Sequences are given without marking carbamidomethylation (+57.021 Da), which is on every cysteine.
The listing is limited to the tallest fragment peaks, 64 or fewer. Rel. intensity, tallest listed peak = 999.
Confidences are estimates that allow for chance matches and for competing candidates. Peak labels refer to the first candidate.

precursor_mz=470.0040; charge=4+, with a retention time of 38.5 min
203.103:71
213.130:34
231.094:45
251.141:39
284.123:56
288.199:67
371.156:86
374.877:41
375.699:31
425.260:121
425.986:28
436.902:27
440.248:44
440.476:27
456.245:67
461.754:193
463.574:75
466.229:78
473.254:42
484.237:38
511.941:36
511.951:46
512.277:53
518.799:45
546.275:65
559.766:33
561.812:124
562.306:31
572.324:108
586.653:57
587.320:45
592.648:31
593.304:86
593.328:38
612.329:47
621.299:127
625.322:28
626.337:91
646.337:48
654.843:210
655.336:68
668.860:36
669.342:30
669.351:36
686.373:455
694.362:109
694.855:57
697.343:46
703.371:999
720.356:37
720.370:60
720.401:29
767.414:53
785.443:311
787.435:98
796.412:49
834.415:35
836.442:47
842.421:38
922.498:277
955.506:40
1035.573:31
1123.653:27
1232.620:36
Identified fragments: none made
Candidate sequences: no peptide assigned
Measured neutral mass: 1875.987 Da

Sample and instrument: The sample under study is from Candidatus Lokiarchaeum ossiferum. Sample details: material: formaldehyde-crosslinked cell lysate; treatment: anti-Lokiactin antibody pull-down; extract: immunoprecipitation, on-bead digest. The digesting enzyme was trypsin. Instrument | timsTOF HT.